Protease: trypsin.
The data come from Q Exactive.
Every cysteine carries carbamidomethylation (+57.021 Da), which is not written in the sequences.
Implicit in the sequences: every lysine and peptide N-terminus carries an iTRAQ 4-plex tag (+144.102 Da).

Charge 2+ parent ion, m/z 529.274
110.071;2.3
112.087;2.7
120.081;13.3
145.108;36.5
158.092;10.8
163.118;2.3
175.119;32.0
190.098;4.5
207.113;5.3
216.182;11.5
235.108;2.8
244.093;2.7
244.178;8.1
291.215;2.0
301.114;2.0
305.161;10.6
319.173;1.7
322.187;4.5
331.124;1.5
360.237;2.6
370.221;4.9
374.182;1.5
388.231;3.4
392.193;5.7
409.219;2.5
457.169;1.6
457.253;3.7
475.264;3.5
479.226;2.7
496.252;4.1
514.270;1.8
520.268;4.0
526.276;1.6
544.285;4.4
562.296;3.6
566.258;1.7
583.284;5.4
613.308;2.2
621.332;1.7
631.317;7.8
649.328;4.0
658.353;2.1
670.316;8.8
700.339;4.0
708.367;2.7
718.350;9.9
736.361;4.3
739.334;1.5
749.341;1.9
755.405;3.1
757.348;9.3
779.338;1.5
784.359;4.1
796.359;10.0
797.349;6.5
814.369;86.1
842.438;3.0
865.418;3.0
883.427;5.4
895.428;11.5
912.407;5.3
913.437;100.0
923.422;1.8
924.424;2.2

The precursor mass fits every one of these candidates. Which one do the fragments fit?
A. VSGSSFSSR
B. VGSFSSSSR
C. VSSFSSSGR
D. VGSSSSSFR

Answer: D, VGSSSSSFR. Ion types: b and y; matched: 10 for A, 7 for B, 5 for C and 15 for D.

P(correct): 0.99
Matched peaks: 112.087 is immonium R-NH3 | 120.081 is immonium F | 145.108 is intact tag | 158.092 is y_1-NH3 | 175.119 is y_1 | 207.113 is int. SF-CO | 216.182 is a_1 | 235.108 is int. SF | 244.178 is b_1 | 305.161 is y_2-NH3 | 322.187 is y_2 | 360.237 is a_3 | 370.221 is b_3-H2O | 388.231 is b_3 | 392.193 is y_3-NH3 | 409.219 is y_3 | 457.253 is b_4-H2O | 475.264 is b_4 | 479.226 is y_4-NH3 | 496.252 is y_4 | 520.268 is precursor-H2O^2 | 544.285 is b_5-H2O | 562.296 is b_5 | 566.258 is y_5-NH3 | 583.284 is y_5 | 621.332 is a_6 | 631.317 is b_6-H2O | 649.328 is b_6 | 670.316 is y_6 | 708.367 is a_7 | 718.350 is b_7-H2O | 736.361 is b_7 | 739.334 is y_7-H2O | 757.348 is y_7 | 796.359 is y_8-H2O | 797.349 is y_8-NH3 | 814.369 is y_8 | 865.418 is b_8-H2O | 883.427 is b_8